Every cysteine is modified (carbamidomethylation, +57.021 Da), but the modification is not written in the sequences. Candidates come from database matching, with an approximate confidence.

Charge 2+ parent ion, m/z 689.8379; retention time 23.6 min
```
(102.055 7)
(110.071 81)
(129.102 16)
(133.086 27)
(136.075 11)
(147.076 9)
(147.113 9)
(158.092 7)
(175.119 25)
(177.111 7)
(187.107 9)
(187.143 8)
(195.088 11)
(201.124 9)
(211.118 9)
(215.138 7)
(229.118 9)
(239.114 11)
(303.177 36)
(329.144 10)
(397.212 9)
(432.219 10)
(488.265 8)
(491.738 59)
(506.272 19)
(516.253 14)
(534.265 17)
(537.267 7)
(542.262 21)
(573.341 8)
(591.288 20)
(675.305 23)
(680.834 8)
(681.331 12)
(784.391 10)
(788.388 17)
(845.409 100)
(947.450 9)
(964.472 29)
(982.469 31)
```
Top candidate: [Gln->pyro-Glu]-QALTHGLNEEQR, probability 99%
Precursor error: -1.8 ppm
Share of listed intensity explained: 76%
Backbone bonds with an ion: 8 of 11
From protein: Importin-7 (IPO7, O95373)
Protein positions: 978-989
Species: Homo sapiens
Observed mass: 1377.661 Da
Peak identities: 102.055 -> Imm-E, 110.071 -> Imm-H, 158.092 -> y(1)-NH3, 175.119 -> y(1), 187.143 -> internal LT-CO, 195.088 -> internal HG, 211.118 -> internal TH-CO, 215.138 -> internal LT, 239.114 -> internal TH, 303.177 -> y(2), 397.212 -> b(4), 432.219 -> y(3), 491.738 -> y(8)++, 506.272 -> a(5), 516.253 -> b(5)-H2O, 534.265 -> b(5), 542.262 -> y(9)++, 591.288 -> b(6), 675.305 -> y(5), 680.834 -> parent-H2O++, 681.331 -> parent-NH3++, 788.388 -> y(6), 845.409 -> y(7), 947.450 -> b(9), 982.469 -> y(8)

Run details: Derived from Homo sapiens. Conditions of this sample: run type: fraction series; strain: MHCC97H; material: cells; health: hepatocellular carcinoma; method: Q Exactive, data-dependent LC-MS/MS. MS2 fragmentation method: HCD.